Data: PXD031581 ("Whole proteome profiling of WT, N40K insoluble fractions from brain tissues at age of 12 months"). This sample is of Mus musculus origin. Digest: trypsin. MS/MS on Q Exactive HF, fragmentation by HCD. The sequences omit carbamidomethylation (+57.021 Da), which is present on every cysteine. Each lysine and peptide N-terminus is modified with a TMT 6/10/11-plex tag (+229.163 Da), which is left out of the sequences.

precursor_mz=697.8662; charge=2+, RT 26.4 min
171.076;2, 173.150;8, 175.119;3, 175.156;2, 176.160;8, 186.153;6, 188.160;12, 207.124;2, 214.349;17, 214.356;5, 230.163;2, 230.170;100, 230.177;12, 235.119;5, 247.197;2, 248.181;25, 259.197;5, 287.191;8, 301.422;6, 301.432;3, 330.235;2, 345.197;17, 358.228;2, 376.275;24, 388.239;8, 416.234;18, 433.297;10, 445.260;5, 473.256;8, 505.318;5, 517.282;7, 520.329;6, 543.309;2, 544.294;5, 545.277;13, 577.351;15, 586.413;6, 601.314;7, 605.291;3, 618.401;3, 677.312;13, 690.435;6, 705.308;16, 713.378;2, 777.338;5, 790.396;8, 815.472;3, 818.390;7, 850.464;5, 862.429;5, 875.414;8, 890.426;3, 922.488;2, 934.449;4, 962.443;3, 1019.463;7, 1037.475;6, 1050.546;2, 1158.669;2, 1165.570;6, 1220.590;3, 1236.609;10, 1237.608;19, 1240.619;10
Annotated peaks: 376.275 = y1+ +K; 433.297 = y2+ +G; 520.329 = y3+ +S; 577.351 = y4+ +G; 690.435 = y5+ +L; 850.464 = y6+ +C; 287.191 = b1+ +G; 416.234 = b2+ +E; 545.277 = b3+ +E; 705.308 = b4+ +C; 818.390 = b5+ +L; 875.414 = b6+ +G; 962.443 = b7+ +S; 1019.463 = b8+ +G; 259.197 = a1+; 388.239 = a2+; 517.282 = a3+; 677.312 = a4+; 790.396 = a5+; 934.449 = a7+; 230.170 = cleaved tag
Proposed peptide: GEECLGSGK (very likely)
Mods: only the fixed ones | Matched intensity: 53% | Bond coverage: 8 of 8 | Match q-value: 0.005 | From protein: Mitochondrial tRNA-specific 2-thiouridylase 1 (Trmu, Q9DAT5) | Location: 374-382 | Residues whose order the peaks leave open: none